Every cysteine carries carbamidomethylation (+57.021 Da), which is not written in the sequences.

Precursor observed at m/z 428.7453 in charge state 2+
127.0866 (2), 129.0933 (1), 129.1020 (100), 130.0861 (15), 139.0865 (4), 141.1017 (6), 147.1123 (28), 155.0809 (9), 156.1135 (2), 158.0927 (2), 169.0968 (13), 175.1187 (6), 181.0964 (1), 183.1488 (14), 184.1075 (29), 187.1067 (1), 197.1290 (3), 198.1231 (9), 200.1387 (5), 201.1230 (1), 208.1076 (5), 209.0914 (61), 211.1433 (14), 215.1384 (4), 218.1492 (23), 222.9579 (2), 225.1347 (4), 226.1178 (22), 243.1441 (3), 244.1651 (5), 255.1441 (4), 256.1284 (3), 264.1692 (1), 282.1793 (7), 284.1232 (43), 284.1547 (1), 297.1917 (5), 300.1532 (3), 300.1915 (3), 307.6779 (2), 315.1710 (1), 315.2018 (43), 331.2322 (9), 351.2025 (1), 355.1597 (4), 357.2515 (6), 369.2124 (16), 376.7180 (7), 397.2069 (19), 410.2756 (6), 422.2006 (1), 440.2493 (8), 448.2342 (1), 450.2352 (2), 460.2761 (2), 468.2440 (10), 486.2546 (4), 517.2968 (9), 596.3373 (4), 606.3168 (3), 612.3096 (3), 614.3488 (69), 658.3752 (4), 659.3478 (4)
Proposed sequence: NKPGEIAK (99%)
Modifications: none; Theoretical neutral mass: 855.4814 Da; Share of listed intensity explained: 53%; Bonds covered: 6 of 7; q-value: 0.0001; From protein: Serine/threonine-protein kinase VRK1 (Vrk1, Q80X41); Observed mass: 855.476 Da; Stretches of unproven order: N1-K2
Peak assignments:
129.1020: y1-H2O
130.0861: y1-NH3
147.1123: y1
200.1387: y2-H2O
201.1230: y2-NH3
218.1492: y2
225.1347: b2-H2O
226.1178: b2-NH3
243.1441: b2
284.1232: internal PGE
300.1532: internal GEI
307.6779: y6²⁺
331.2322: y3
397.2069: internal PGEI
460.2761: y4
468.2440: internal PGEIA
517.2968: y5
596.3373: y6-H2O
614.3488: y6

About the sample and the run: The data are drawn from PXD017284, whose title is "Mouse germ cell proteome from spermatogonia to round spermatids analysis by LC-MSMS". Sampled organism(s): Mus musculus. Recorded for this sample: material: male germ cells; fraction: fraction 1. Digestion: trypsin. Fragmentation: HCD; instrument: Q Exactive HF.